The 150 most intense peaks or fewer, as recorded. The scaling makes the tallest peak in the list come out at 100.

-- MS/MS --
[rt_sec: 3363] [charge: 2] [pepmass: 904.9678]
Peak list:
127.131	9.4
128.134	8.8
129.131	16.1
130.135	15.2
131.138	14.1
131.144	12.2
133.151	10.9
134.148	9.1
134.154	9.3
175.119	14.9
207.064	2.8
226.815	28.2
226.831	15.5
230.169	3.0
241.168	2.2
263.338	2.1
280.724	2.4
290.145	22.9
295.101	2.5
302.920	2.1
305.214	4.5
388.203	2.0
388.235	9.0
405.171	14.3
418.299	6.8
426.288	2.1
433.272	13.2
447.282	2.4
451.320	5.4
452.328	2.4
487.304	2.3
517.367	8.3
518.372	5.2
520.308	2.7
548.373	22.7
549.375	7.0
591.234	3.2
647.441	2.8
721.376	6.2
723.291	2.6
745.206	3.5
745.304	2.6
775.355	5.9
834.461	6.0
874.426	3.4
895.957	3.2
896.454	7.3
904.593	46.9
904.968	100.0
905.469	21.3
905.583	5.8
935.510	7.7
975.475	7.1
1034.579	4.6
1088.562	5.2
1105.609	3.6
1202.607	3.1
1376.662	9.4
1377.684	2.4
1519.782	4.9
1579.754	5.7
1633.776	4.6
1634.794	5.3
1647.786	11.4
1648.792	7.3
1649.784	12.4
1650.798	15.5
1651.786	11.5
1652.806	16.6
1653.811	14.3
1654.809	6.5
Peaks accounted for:
127.131 → reporter
128.134 → reporter
129.131 → reporter
130.135 → reporter
131.138 → reporter
131.144 → reporter
133.151 → reporter
134.148 → reporter
134.154 → reporter
175.119 → y1
290.145 → y2
305.214 → whole tag
405.171 → y3
433.272 → b1
520.308 → b2
591.234 → y5
721.376 → b4
775.355 → y7
834.461 → b5
874.426 → y8
895.957 → parent-H2O++
896.454 → parent-NH3++
904.968 → parent++
905.469 → parent++ isotope
935.510 → b6
975.475 → y9
1034.579 → b7
1088.562 → y10
1105.609 → b8
1202.607 → y11
1376.662 → y13
1519.782 → b12
Proposed peptide: [TMTpro]-QSSNITVALADDDR
Estimated confidence: firm
Competing matches: n/a
Modifications: a TMTpro tag on the N-terminus
Calculated monoisotopic mass: 1807.9237 Da
Precursor error: -1.4 ppm
Matched intensity: 55%
Bond coverage: 12 of 13
Protein's organism: Bdellovibrio bacteriovorus

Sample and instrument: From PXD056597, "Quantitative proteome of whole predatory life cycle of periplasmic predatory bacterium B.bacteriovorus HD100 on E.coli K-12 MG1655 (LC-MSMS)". Organism: Bdellovibrio bacteriovorus HD100. Cell pellets boiled in SDS/DTT, SP3 cleanup, trypsin digestion, TMTpro 18-plex labelling with pooled reference, high-pH reversed-phase prefractionation into 9 pools, nano-LC C18 DDA on Orbitrap with HCD. Recorded for this sample: strain: HD100 and K-12 MG1655; material: cell pellet; genotype: wild type; medium: Ca/HEPES buffer. The digesting enzyme was trypsin. The data come from Orbitrap Fusion Lumos.